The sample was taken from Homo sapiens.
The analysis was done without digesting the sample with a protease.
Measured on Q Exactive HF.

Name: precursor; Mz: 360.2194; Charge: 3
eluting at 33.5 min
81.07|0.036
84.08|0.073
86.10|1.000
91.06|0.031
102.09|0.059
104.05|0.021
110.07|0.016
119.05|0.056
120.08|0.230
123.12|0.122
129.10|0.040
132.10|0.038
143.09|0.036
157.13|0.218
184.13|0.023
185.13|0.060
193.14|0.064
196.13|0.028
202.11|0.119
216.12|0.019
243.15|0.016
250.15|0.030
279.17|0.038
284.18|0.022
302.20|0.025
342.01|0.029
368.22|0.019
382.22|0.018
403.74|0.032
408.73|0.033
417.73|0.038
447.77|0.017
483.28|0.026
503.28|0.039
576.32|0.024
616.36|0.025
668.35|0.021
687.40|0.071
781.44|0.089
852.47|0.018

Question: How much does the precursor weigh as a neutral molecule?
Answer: The neutral mass is 1077.636 Da, from (m/z − 1.00728) × 3.

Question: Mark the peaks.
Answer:
| m/z | ion |
|---|---|
| 84.08 | imm K-NH3 |
| 86.10 | imm L/I |
| 104.05 | imm M |
| 120.08 | imm F |
| 132.10 | y1 |
| 157.13 | a2 |
| 185.13 | b2 |
| 279.17 | y2 |
| 382.22 | y6-H2O^2 |
| 447.77 | y7^2 |
| 483.28 | y8^2 |
| 503.28 | SRMK internal |
| 781.44 | y6 |

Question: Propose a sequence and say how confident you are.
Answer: IAISRMKFL (prob. 99%)